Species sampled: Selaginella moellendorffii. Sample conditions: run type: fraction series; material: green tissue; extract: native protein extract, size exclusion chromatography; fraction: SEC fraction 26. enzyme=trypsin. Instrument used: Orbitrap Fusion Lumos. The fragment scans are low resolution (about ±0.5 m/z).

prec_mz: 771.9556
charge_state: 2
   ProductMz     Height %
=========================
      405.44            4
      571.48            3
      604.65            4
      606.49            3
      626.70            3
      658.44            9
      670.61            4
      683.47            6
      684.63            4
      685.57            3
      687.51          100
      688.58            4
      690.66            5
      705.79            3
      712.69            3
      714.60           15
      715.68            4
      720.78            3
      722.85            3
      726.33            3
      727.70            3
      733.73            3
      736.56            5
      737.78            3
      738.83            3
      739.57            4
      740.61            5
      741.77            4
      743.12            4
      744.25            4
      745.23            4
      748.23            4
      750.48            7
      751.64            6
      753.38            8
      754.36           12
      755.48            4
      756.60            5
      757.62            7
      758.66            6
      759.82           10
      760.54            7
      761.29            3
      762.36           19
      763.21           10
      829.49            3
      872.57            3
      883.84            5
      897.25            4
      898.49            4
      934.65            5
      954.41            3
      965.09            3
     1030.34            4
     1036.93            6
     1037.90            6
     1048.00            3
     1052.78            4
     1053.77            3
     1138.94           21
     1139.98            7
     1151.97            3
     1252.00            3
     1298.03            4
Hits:
1) YKIPVIAAGGIVDAR 90%
Modifications: none
Chemical formula: C71H119N19O19
Calculated mass: 1541.8930 Da
Matched intensity: 39%
Backbone bonds with an ion: 5 of 14
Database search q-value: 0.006
Measured neutral mass: 1541.897 Da
Stretches of unproven order: Y1-K2, P4-I6, G9-D13, A14-R15
Fragment annotation:
405.44 b3
687.51 y7
688.58 y7 13C
714.60 b6
715.68 b6 13C
740.61 y8-H2O
829.49 y9
1138.94 y12
1139.98 y12 13C
1252.00 y13
1298.03 b13